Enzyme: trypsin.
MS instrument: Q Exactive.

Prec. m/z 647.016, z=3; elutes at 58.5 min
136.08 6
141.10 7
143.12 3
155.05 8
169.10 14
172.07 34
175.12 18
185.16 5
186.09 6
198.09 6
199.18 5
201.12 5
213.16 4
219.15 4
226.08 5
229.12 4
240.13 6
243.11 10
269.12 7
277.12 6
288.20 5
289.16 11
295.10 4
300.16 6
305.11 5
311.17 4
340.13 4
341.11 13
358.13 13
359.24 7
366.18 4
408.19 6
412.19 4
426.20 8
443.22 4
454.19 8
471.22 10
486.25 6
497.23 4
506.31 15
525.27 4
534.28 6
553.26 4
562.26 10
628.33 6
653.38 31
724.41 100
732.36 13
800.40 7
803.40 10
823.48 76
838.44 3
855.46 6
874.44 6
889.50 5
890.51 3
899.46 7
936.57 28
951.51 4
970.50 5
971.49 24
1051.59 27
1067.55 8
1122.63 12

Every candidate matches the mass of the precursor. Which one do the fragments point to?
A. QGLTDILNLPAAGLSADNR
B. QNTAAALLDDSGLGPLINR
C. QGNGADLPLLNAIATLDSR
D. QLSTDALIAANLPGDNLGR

A

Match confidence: 99%
Peak labels:
* 971.49 = y10
* 175.12 = y1
* 732.36 = y7
* 289.16 = y2
* 803.40 = y8
* 562.26 = y5
* 1067.55 = y11-NH3
* 534.28 = y11-NH3^2
* 486.25 = y10^2
* 855.46 = b8
* 186.09 = b2
* 628.33 = b6
* 874.44 = y9
* 951.51 = b9-NH3
* 497.23 = b5-H2O
* 838.44 = b8-NH3